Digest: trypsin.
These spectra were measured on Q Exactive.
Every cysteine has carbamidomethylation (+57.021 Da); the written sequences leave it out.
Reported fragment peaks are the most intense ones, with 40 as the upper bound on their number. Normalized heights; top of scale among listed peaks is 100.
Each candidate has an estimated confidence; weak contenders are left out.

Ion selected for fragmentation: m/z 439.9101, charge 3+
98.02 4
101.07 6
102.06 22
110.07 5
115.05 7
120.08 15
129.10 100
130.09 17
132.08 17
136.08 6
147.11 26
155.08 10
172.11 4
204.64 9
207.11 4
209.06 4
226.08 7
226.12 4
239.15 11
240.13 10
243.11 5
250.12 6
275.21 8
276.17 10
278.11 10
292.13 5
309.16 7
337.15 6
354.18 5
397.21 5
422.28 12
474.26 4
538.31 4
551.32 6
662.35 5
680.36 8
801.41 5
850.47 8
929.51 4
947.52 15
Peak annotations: y1 +K (147.11), y2 +K (275.21), y3 +F (422.28), y4 +E (551.32), y5 +E (680.36), y7 +GL (850.47), y8 +P (947.52), y8++ (474.26), y9++ +K (538.31), b2 +NQ (243.11), y1-H2O (129.10), y1-NH3 (130.09), y5-H2O (662.35), y8-H2O (929.51), b2-NH3 (226.08), b3-NH3 (354.18), b4-NH3++ (226.12), int PGLE (397.21), imm. Q (101.07), imm. E (102.06), imm. F (120.08)
Peptide: NQKPGLEEFKK
Match confidence: 0.99
Close rivals: none
Calculated mass: 1316.7089 Da
Error: -0.3 ppm
Intensity explained: 67%
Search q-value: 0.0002
Precursor neutral mass: 1316.708 Da
Residues whose order the peaks leave open: N1-Q2, G5-L6